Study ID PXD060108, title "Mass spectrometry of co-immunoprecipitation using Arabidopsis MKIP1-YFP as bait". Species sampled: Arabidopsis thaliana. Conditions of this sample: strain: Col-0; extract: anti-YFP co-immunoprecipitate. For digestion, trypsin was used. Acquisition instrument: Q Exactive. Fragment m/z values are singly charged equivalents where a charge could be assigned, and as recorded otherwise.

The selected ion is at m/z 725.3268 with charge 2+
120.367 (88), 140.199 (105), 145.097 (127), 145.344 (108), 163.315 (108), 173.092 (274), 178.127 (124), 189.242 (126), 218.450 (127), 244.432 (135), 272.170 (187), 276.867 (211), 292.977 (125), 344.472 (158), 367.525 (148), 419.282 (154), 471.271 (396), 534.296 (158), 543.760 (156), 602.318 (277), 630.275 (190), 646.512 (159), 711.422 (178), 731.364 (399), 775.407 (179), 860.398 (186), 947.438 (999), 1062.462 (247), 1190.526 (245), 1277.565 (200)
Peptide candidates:
1) TASGADSEETQTPR, 99%
Modifications: none; Formula: C56H92N18O27; Monoisotopic mass: 1448.6379 Da; Mass error: +0.8 ppm; Matched intensity: 53%; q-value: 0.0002; Stretches of unproven order: T1-A2, G4-A5, T10-T12, P13-R14
Ion assignments: 272.170 y2 +PR; 602.318 y5 +TQT; 731.364 y6 +E; 860.398 y7 +E; 947.438 y8 +S; 1062.462 y9 +D; 1190.526 y11 +GA; 1277.565 y12 +S; 173.092 b2 +TA; 630.275 y12-18(2+); 145.097 a2